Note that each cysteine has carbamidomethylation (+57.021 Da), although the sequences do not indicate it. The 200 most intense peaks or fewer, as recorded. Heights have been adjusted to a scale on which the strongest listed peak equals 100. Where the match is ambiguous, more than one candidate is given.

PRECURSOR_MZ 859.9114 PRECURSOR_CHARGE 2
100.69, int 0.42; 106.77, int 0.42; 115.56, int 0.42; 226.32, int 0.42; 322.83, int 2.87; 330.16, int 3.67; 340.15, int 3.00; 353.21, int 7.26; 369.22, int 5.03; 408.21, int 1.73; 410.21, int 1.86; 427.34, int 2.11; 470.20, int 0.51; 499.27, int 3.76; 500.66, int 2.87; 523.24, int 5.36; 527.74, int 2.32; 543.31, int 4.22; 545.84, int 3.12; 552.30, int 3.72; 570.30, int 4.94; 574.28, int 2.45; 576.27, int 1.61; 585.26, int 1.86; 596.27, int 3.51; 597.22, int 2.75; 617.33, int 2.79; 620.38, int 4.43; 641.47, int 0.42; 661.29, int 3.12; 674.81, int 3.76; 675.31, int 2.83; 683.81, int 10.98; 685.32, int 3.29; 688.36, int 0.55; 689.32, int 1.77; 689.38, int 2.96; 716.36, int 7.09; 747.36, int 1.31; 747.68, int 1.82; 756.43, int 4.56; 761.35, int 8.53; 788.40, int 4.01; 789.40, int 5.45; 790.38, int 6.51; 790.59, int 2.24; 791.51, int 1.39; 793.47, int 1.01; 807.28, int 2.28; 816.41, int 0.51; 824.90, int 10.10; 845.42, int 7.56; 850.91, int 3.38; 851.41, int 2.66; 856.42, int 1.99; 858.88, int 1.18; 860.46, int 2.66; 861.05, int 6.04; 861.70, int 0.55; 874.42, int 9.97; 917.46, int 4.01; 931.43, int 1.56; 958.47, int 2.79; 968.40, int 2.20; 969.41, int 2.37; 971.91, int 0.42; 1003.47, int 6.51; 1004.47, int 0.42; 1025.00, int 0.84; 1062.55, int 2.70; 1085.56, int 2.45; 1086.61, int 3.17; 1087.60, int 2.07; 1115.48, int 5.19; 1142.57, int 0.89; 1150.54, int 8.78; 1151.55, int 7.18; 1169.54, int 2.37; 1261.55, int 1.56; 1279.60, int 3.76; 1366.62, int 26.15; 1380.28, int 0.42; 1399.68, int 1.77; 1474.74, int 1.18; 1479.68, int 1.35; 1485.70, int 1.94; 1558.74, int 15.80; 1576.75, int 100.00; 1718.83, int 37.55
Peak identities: 408.21 -> y4; 523.24 -> y5; 674.81 -> y12-18(2+); 675.31 -> y12-18(2+) 13C; 683.81 -> y12(2+); 716.36 -> b7; 761.35 -> y7; 845.42 -> b8; 850.91 -> precursor-18(2+); 851.41 -> precursor-18(2+) 13C; 856.42 -> y8-18; 874.42 -> y8; 958.47 -> b9; 1003.47 -> y9; 1004.47 -> y9 13C; 1150.54 -> y10; 1151.55 -> y10 13C; 1261.55 -> y11-18; 1279.60 -> y11; 1366.62 -> y12; 1479.68 -> y13; 1485.70 -> b14; 1558.74 -> y14-18; 1576.75 -> y14; 1718.83 -> precursor
Hits:
- AAPISEFEITHDSSSK - 0.99
Calculated monoisotopic mass: 1717.8159 Da
Share of listed intensity explained: 62%
Cleavages seen: 11 of 15
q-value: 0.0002
Precursor neutral mass: 1717.808 Da
Residues the ladder does not order: T10-H11, S15-K16

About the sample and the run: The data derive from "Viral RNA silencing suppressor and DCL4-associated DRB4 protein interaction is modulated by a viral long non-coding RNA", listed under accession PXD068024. Origin (species): Nicotiana benthamiana. Sample details: material: leaf; treatment: TurboID-EYFP-p14 (bait); extract: streptavidin enrichment of biotinylated proteins; dose: 200 µM biotin; time: 40 h post-infiltration plus 6 h biotin; method: timsTOF Pro 2, DDA. The digestion used trypsin.